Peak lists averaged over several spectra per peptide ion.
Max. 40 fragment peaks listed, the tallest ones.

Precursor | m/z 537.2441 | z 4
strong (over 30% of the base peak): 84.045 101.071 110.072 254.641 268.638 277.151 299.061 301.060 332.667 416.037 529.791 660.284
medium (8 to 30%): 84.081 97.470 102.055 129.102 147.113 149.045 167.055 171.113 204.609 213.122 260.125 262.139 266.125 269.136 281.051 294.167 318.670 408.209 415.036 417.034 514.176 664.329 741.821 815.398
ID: RHNQQPTETEHQPGN[Deamidated]EDK (0.90)
Molecular formula: C86H132N30O35
Calculated mass: 2144.9471 Da
Matched intensity: 59%
Bonds covered: 7 of 17
Protein match: Hydrogenase-1 small chain (hyaA, P69739)
Location: 353-370
Peak identities: 84.05 (Imm-E-H2O); 84.08 (Imm-K-NH3); 101.07 (Imm-Q); 102.06 (Imm-E); 110.07 (Imm-H); 129.10 (y1-H2O); 147.11 (y1); 204.61 (b3 2+); 260.13 (b4-NH3 2+); 262.14 (y2); 266.13 (internal HQ); 268.64 (b4 2+); 269.14 (b4 2+ M+1); 294.17 (b2); 332.67 (b5 2+); 408.21 (b3); 514.18 (internal PGN[Deamidated]ED); 660.28 (y6); 664.33 (b5); 741.82 (y13 2+)

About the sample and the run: The specimen is from Escherichia coli. The experiment used HCD for fragmentation.